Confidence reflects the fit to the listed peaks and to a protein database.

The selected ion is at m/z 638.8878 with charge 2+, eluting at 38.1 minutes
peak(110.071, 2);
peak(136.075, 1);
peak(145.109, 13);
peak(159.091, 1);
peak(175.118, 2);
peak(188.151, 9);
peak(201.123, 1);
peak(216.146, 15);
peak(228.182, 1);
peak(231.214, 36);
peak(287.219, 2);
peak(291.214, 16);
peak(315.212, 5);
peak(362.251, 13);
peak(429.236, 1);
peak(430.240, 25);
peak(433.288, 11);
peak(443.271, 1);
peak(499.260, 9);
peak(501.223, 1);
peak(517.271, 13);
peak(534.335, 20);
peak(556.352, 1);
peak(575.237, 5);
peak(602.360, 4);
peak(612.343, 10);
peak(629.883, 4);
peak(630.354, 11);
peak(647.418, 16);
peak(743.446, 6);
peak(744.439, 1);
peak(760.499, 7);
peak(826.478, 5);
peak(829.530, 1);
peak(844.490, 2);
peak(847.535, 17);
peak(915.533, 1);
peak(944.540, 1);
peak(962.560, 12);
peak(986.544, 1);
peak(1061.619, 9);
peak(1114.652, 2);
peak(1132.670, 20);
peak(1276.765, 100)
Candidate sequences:
1) [iTRAQ4plex]-AVDSLLTAAK[iTRAQ4plex] (near certain, 99%)
Calculated monoisotopic mass: 1275.7642 Da; Backbone bonds with an ion: 9 of 9; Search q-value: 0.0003; Precursor neutral mass: 1275.761 Da
Fragment assignments: 291.214 -> y1, 362.251 -> y2, 433.288 -> y3, 534.335 -> y4, 647.418 -> y5, 760.499 -> y6, 847.535 -> y7, 962.560 -> y8, 1061.619 -> y9, 216.146 -> b1, 315.212 -> b2, 430.240 -> b3, 517.271 -> b4, 630.354 -> b5, 743.446 -> b6, 844.490 -> b7, 915.533 -> b8, 829.530 -> y7-H2O, 499.260 -> b4-H2O, 612.343 -> b5-H2O, 826.478 -> b7-H2O, 188.151 -> a1, 287.219 -> a2, 602.360 -> a5, 629.883 -> precursor-H2O(2+), 1276.765 -> precursor, 201.123 -> internal SL, 429.236 -> internal DSLL, 145.109 -> intact tag

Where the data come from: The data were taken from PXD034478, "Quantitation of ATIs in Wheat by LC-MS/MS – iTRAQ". Organisms in this study: Triticum aestivum and Triticum turgidum subsp. durum. Amylase/trypsin inhibitors (ATIs) were silenced in common wheat (Bobwhite, by RNAi) and durum wheat (Svevo, by CRISPR-Cas9 editing), and controls and silenced lines were compared by several LC-MS/MS quantitation approaches. In this iTRAQ dataset each durum or common wheat repetition combined the control cultivar (two channels) and one silenced line (two channels) in a 4-plex, fractionated into 12 high-pH fractions. Sample details: material: wholemeal flour (grain); extract: total extractable protein (50% 1-propanol, Tris-HCl, DTT), tryptic peptides; itraq mix: control cultivar (114, 116) and ATI-silenced line (115, 117). Peptides were generated by digestion with trypsin. Mass spectrometer used: Q Exactive HF.